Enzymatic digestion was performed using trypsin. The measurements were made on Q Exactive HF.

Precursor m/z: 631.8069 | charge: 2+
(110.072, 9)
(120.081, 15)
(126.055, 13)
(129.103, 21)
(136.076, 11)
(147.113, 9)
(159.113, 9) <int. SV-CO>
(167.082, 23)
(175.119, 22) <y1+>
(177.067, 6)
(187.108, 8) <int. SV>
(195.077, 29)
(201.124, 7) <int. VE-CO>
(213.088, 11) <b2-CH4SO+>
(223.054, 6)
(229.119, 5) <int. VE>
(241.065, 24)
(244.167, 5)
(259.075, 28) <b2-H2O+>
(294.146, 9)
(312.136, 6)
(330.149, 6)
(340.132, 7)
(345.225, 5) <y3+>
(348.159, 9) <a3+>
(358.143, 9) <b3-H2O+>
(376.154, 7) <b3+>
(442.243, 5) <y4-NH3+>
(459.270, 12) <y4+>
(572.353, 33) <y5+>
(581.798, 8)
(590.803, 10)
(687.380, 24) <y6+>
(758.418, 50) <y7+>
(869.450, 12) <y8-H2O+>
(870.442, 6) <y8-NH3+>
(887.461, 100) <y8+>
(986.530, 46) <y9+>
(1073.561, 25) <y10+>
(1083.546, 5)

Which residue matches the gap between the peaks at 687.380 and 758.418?
A residue mass of 71.037, that of alanine (A), matches the observed gap of 71.038.

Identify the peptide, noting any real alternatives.
(ac)-M(ox)SVEADINGLR 90%

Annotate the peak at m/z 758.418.
The signal at m/z 758.418 is annotated y7+: the last 7 residues (ADINGLR), charge 1+.

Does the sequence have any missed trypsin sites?
No missed cleavages.

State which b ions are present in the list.
b3.

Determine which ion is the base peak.
The peak at m/z 887.461 is the ion y8+, which here means the last 8 residues (EADINGLR), charge 1+.